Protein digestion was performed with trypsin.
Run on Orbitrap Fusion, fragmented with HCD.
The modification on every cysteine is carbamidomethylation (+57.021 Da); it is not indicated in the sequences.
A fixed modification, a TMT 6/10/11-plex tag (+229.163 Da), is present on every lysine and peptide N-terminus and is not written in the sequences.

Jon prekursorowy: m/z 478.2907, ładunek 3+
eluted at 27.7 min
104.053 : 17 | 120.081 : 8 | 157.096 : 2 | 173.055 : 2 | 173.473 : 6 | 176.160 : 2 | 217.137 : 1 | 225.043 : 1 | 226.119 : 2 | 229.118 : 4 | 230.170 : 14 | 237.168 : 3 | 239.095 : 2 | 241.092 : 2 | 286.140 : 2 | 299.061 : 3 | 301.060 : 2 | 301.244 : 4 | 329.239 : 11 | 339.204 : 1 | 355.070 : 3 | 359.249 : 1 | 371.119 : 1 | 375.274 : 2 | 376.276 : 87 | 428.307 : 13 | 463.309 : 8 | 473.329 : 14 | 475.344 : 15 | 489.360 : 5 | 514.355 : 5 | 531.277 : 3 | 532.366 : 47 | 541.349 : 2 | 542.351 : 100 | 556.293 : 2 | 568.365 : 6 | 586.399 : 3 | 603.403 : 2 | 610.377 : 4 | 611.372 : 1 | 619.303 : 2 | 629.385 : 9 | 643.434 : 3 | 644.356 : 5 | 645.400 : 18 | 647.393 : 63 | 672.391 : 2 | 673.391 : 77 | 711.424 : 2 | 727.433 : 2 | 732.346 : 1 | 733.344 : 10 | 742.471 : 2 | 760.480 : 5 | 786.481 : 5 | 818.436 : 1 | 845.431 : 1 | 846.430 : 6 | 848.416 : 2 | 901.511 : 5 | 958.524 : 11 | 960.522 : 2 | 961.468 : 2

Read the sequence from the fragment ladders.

A precursor at m/z 478.2907 with charge 3+ means a neutral mass of 1431.850 Da.

y ladder (C-terminus first), start = water + proton (19.018):
y1 376.276: +357.258 = K(+229.16)
y2 475.344: +99.068 = V
y3 532.366: +57.022 = G
y4 647.393: +115.027 = D
y5 760.480: +113.087 = L/I
Delta mass, final y ion to intact peptide (MH+): 672.38 = residues left unassigned

b series from the N-terminal end, starting value H+ (1.007):
b1 329.239: +328.232 = V with the terminal +229.16
b2 428.307: +99.068 = V
b3 542.351: +114.044 = N
b4 673.391: +131.040 = M
b5 786.481: +113.090 = L/I
b6 901.511: +115.030 = D
b7 958.524: +57.013 = G
(MH+ - H2O) less the final b ion: 456.32 = a mass that would fit K(+229.16) + V

Match = VVNMLDGVK, mass (calc.) = 1431.853 Da. Telling L from I takes more than these masses.

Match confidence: almost certain, 99%
Matched peaks: 104.053: imm M, 157.096: int GV, 173.055: int DG, 229.118: int LD, 230.170: intact tag, 286.140: int LDG, 301.244: a1, 329.239: b1, 359.249: y1-NH3, 376.276: y1, 428.307: b2, 475.344: y2, 514.355: a3, 532.366: y3, 542.351: b3, 629.385: y4-H2O, 645.400: a4, 647.393: y4, 673.391: b4, 742.471: y5-H2O, 760.480: y5, 786.481: b5, 901.511: b6, 958.524: b7